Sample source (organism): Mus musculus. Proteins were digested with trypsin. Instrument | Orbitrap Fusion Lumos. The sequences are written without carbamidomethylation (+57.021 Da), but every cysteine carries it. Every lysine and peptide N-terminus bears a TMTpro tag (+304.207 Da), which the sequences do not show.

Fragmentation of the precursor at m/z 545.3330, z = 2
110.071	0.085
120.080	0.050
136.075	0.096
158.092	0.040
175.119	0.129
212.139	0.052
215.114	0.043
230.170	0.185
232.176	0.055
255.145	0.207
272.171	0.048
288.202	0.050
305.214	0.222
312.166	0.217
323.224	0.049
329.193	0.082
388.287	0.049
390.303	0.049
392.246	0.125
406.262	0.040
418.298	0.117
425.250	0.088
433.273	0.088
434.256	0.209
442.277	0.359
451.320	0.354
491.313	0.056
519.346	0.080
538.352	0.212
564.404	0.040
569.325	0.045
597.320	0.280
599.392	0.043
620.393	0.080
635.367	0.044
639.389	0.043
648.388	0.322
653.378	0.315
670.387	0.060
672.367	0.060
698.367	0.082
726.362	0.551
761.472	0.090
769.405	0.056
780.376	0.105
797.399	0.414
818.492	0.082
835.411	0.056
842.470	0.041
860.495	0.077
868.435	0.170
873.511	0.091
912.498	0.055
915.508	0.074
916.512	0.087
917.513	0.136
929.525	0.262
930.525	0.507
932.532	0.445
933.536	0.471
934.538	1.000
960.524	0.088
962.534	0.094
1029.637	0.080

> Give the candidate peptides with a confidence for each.
LTEIGPR
Estimated probability: 99%

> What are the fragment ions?
442.277 -> y4; 648.388 -> b3; 305.214 -> cleaved tag; 312.166 -> y3-NH3; 255.145 -> y2-NH3; 175.119 -> y1; 418.298 -> b1; 761.472 -> b4; 425.250 -> y4-NH3; 329.193 -> y3; 818.492 -> b5; 519.346 -> b2; 620.393 -> a3; 672.367 -> y6; 390.303 -> a1; 272.171 -> y2; 158.092 -> y1-NH3

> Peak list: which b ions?
b1, b2, b3, b4 and b5.